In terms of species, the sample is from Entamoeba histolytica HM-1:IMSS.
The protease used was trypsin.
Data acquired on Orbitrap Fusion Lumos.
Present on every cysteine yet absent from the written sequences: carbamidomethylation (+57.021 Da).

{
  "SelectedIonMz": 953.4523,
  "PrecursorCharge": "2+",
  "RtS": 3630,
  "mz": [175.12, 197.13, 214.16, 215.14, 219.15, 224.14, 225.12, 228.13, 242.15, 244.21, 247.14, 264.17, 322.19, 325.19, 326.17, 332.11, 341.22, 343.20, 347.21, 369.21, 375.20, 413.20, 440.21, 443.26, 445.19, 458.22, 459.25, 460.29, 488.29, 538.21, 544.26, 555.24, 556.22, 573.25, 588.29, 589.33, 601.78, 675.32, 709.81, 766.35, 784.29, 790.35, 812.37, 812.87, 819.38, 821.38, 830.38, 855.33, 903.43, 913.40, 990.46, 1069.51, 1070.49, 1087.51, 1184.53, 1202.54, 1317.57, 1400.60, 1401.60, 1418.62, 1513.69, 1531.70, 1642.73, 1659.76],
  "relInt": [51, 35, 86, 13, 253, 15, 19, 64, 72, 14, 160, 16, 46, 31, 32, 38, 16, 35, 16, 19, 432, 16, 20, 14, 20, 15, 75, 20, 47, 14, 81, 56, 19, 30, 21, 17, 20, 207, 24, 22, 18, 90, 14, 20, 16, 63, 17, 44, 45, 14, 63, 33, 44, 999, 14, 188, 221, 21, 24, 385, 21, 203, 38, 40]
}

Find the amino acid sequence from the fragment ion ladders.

Taking the precursor at m/z 953.4523 with its charge of 2+, we get a neutral mass of 1904.890 Da.

Here is the y series, read from the C-terminus and starting from water plus a proton (19.018):
y1 175.12: +156.10 = R
y2 322.19: +147.07 = F
y3 459.25: +137.06 = H
y4 588.29: +129.04 = E
y5 675.32: +87.03 = S
y6 790.35: +115.03 = D
y7 903.43: +113.08 = L/I
y8 990.46: +87.03 = S
y9 1087.51: +97.05 = P
y10 1202.54: +115.03 = D
y11 1317.57: +115.03 = D
y12 1418.62: +101.05 = T
y13 1531.70: +113.08 = L/I
y14 1659.76: +128.06 = Q
Subtract the last y ion from the whole peptide (MH+): 246.14 = a gap that fits F + V (order open)

Stepping through the b ions from the N-terminus, beginning from a proton (1.007):
b2 247.14: +246.13 = a gap that fits F + V (order open)
b3 375.20: +128.06 = Q
b4 488.29: +113.09 = L/I
b5 589.33: +101.04 = T
b7 819.38: +230.05 = perhaps D + D

Together the steps give [246.13]QLTDDPSLDSEHFR, with each open stretch written as its mass. L = Leu or Ile.

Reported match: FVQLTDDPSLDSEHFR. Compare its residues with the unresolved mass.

FV weighs 246.137, for the gap of 246.13.
Its calculated mass is 1904.890 Da, and the precursor gives 1904.890.

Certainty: 0.99
Peak identities: y1 (175.12) | int(LT-H2O) (197.13) | int(QL-CO) (214.16) | int(LT) (215.14) | a2 (219.15) | int(VQ) (228.13) | int(QL) (242.15) | b2 (247.14) | y2 (322.19) | int(QLT-H2O) (325.19) | int(TDD) (332.11) | int(VQL) (341.22) | int(QLT) (343.20) | a3 (347.21) | b3 (375.20) | int(DPSL) (413.20) | int(LTDD) (445.19) | int(QLTD) (458.22) | y3 (459.25) | a4 (460.29) | b4 (488.29) | y9^2 (544.26) | y4 (588.29) | b5 (589.33) | y10^2 (601.78) | y5 (675.32) | y12^2 (709.81) | y13^2 (766.35) | y6 (790.35) | b7 (819.38) | y14-H2O^2 (821.38) | y14^2 (830.38) | y7 (903.43) | y8 (990.46) | y9-H2O (1069.51) | y9-NH3 (1070.49) | y9 (1087.51) | y10-H2O (1184.53) | y10 (1202.54) | y11 (1317.57) | y12-H2O (1400.60) | y12-NH3 (1401.60) | y12 (1418.62) | y13-H2O (1513.69) | y13 (1531.70) | y14-NH3 (1642.73) | y14 (1659.76)